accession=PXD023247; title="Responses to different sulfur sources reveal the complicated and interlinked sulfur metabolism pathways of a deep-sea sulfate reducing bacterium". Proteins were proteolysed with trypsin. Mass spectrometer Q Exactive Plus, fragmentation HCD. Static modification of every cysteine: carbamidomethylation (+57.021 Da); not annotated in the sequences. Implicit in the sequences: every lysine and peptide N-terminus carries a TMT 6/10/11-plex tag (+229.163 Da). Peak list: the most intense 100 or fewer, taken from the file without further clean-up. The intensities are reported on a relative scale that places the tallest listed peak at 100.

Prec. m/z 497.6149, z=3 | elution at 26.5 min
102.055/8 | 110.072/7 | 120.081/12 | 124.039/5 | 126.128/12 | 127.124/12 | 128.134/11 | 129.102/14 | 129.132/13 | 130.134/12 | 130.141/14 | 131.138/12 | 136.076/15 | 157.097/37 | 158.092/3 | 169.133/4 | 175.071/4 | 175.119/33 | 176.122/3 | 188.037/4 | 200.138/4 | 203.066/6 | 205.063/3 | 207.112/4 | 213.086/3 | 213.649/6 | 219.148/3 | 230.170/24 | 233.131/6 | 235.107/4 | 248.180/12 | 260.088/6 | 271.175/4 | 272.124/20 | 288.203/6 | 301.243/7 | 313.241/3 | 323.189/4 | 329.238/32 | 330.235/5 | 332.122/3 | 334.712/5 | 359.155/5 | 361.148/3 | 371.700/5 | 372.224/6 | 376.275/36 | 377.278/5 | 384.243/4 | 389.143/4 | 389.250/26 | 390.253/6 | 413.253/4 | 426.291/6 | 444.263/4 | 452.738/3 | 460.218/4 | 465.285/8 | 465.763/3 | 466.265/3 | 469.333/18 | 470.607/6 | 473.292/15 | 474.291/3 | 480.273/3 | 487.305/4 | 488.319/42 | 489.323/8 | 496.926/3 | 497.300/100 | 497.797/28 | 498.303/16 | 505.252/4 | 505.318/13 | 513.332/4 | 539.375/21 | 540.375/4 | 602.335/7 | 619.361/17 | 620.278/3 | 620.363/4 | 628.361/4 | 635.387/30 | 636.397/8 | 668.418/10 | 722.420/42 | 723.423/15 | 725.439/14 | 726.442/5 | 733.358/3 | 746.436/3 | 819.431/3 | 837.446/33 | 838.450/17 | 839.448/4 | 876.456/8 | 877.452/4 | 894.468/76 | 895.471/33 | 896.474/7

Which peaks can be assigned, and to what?
m/z 376.275: y_1
m/z 505.318: y_2
m/z 619.361: y_3
m/z 329.238: b_1
m/z 426.291: b_2
m/z 539.375: b_3
m/z 668.418: b_4
m/z 725.439: b_5
m/z 487.305: y_2-H2O
m/z 602.335: y_3-NH3
m/z 301.243: a_1
m/z 102.055: imm(E)
m/z 230.170: cleaved tag
m/z 126.128: tag reporter
m/z 127.124: tag reporter
m/z 128.134: tag reporter
m/z 129.132: tag reporter
m/z 130.134: tag reporter
m/z 130.141: tag reporter
m/z 131.138: tag reporter
m/z 377.278: y_1 M+1
m/z 540.375: b_3 M+1
m/z 620.363: y_3 M+1
m/z 726.442: b_5 M+1

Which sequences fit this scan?
VPLEGM[+15.9949]NEK
Est. probability: 99%